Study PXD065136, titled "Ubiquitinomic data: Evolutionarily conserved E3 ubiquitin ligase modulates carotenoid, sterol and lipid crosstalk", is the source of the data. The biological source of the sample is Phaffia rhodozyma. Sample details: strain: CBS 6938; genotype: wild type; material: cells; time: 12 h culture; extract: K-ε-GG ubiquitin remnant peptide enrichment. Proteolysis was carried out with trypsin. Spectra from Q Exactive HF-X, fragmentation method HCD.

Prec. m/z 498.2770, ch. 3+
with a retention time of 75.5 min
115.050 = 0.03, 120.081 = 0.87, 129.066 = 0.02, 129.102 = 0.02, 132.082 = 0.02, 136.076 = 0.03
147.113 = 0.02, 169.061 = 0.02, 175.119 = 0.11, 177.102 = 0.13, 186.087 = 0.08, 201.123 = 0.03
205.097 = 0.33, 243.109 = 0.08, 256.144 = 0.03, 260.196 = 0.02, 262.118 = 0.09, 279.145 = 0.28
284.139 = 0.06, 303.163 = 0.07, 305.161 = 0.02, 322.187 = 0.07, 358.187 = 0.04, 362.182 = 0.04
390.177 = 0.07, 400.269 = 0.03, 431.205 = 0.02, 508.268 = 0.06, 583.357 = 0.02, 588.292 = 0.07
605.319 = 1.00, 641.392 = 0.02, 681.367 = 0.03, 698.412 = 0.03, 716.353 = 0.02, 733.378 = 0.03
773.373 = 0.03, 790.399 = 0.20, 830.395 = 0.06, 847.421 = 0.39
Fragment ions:
ion	m/z
immonium F	120.081
y1-H2O	129.102
immonium Y	136.076
y1	147.113
a2	201.123
y2	260.196
b6	681.367
Call: VERPAQFELYLK
Estimated confidence: 90%
Bond coverage: 3 of 11 | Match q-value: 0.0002 | Protein: Cytochrome c oxidase subunit 6, mitochondrial (COX6, A0A0F7SWQ9) | Organism: Phaffia rhodozyma
Probably co-isolated: FGGQPWFR/2 at m/z 497.75, with y1 175.119, b2 205.097, b3 262.118, y2 322.187, b4 390.177, y3 508.268, y4 605.319, y5 733.378, y6 790.399, y7 847.421